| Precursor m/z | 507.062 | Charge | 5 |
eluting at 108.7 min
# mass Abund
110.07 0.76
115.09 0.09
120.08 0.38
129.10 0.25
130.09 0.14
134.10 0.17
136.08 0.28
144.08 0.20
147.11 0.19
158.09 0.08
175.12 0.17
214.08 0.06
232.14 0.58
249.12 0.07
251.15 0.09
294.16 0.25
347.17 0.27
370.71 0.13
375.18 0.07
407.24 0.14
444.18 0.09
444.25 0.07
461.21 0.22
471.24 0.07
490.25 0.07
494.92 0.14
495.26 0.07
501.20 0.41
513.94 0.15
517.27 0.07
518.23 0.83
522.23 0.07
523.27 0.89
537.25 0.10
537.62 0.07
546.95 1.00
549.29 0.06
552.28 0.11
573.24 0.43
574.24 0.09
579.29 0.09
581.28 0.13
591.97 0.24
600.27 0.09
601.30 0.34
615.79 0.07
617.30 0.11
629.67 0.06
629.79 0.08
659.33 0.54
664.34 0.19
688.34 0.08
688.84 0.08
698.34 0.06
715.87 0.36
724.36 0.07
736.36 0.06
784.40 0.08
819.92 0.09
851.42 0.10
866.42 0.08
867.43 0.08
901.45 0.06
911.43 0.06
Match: VGHIPVHFTDVDLHAYIVGNDGR, confident, 99%
Modified residues: none
Elemental formula: C114H171N33O33
Share of listed intensity explained: 69%
Order not fixed by the main ion series: V1-H3, P5-H7, T9-D10, V11-D12
Explained peaks:
- immonium H, 110.07
- immonium F, 120.08
- a_2, 129.10
- immonium Y, 136.08
- y_1-NH3, 158.09
- y_1, 175.12
- y_2, 232.14
- FT internal, 249.12
- HI internal, 251.15
- b_3, 294.16
- y_3, 347.17
- b_7 2+, 370.71
- b_4, 407.24
- y_4-NH3, 444.18
- b_8 2+, 444.25
- y_4, 461.21
- y_5-NH3, 501.20
- y_5, 518.23
- b_14 3+, 523.27
- b_15 3+, 546.95
- b_10 2+, 552.28
- y_6-NH3, 600.27
- b_16 3+, 601.30
- y_6, 617.30
- b_12 2+, 659.33
- b_13 2+, 715.87
- b_14 2+, 784.40
- b_15 2+, 819.92
- b_16 2+, 901.45

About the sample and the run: Species sampled: Mus musculus. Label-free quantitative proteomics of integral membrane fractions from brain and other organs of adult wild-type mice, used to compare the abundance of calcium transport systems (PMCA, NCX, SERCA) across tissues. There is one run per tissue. For digestion, trypsin was used.